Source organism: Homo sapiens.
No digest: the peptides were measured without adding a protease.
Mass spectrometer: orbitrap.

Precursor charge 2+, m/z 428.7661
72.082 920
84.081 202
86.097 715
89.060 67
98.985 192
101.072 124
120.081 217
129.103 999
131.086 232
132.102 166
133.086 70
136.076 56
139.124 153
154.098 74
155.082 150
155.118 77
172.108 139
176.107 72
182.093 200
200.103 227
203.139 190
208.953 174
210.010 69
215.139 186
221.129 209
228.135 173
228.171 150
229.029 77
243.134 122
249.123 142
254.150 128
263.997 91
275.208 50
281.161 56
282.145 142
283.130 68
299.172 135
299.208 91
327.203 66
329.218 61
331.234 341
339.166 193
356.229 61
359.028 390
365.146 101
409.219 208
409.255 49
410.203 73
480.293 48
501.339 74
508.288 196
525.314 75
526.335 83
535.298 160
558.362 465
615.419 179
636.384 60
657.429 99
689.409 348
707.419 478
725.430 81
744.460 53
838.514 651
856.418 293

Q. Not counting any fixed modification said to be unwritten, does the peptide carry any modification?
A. Nope.

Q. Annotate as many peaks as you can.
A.
  132.102 y1 +L
  203.139 y2 +A
  331.234 y3 +K
  501.339 y5 +AV
  558.362 y6 +G
  657.429 y7 +V
  329.218 y7^2
  200.103 b2 +QA
  299.172 b3 +V
  725.430 b8
  182.093 b2-H2O
  281.161 b3-H2O
  282.145 b3-NH3
  339.166 b4-NH3
  409.219 b5-H2O
  410.203 b5-NH3
  508.288 b6-H2O
  636.384 b7-H2O
  707.419 b8-H2O
  101.072 a1
  172.108 a2
  228.135 int AVG
  228.171 int VK
  299.208 int AVK
  327.203 int VGAV
  356.229 int GAVK
  72.082 imm. V
  84.081 imm. K-NH3
  86.097 imm. L/I

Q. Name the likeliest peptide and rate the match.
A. QAVGAVKAL
Probability correct: 99%

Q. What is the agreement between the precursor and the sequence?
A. The m/z should be 428.7662 in theory, so the error is -0.2 ppm.